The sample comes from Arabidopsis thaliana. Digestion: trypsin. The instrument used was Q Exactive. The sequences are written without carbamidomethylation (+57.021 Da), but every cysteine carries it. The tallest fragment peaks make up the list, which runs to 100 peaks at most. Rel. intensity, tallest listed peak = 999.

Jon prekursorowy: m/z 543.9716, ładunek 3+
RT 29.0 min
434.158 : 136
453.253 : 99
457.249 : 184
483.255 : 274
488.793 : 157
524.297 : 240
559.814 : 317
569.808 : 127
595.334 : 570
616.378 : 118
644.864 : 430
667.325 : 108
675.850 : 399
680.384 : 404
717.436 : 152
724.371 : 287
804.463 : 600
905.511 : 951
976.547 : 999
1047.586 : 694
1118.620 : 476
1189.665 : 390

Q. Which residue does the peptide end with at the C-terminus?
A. K = lysine.

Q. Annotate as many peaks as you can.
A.
y5	616.378
y6 +T	717.436
y7 +S	804.463
y8 +T	905.511
y8²⁺	453.253
y9 +A	976.547
y10 +A	1047.586
y10²⁺	524.297
y11 +A	1118.620
y11²⁺	559.814
y12 +A	1189.665
y12²⁺	595.334
y13²⁺ +V	644.864
y14²⁺ +A	680.384

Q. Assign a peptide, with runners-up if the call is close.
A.
1) GNVAVAAAATSTEALRK (confidence 99%)

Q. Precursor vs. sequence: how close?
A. Computed m/z 543.9688, giving +5.1 ppm error.

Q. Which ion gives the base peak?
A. Peak m/z 976.547 -> y9: the last 9 residues (ATSTEALRK), charge 1+.

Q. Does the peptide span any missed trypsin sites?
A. Missed cleavages: 1; C-terminal to R16.